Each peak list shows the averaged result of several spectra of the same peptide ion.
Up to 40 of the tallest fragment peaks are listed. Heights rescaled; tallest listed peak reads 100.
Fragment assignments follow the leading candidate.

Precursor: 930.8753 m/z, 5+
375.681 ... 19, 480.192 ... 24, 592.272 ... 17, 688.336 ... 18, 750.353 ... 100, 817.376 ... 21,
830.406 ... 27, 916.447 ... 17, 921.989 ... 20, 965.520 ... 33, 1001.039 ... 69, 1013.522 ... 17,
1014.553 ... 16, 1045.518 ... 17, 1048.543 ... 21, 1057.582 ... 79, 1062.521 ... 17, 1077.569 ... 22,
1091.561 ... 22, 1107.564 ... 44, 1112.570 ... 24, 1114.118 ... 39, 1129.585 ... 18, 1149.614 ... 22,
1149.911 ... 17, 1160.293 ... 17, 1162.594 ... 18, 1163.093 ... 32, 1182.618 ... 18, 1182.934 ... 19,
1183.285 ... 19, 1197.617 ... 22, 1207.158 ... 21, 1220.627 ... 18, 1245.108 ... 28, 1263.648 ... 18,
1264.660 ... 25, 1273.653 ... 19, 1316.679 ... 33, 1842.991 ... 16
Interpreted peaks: 750.353 is y6, 375.681 is y6²⁺, 1107.564 is y9 +PFI, 1220.627 is y10 +L, 965.520 is y17²⁺, 1001.039 is y18²⁺ +A, 1057.582 is y19²⁺ +I, 1114.118 is y20²⁺ +I, 1207.158 is y22²⁺ +N(+0.98)A, 1264.660 is y23²⁺ +D, 1077.569 is y29³⁺, 592.272 is b6, 1062.521 is b10, 688.336 is b7-NH3, 817.376 is b8-NH3, 916.447 is b9-NH3
Assignment: FTGANTLEVEGEN(+0.98)GKTVINFDN(+0.98)AIIAAGSRPIQLPFIPHEDPR
ID confidence: 65%
Also possible: FTGANTLEVEGENGKTVIN(+0.98)FDN(+0.98)AIIAAGSRPIQLPFIPHEDPR, probability 10%; FTGANTLEVEGEN(+0.98)GKTVIN(+0.98)FDNAIIAAGSRPIQLPFIPHEDPR, probability 5%
The peaks do not settle the modification site.

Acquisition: The material is from Escherichia coli. Fragmentation used: HCD.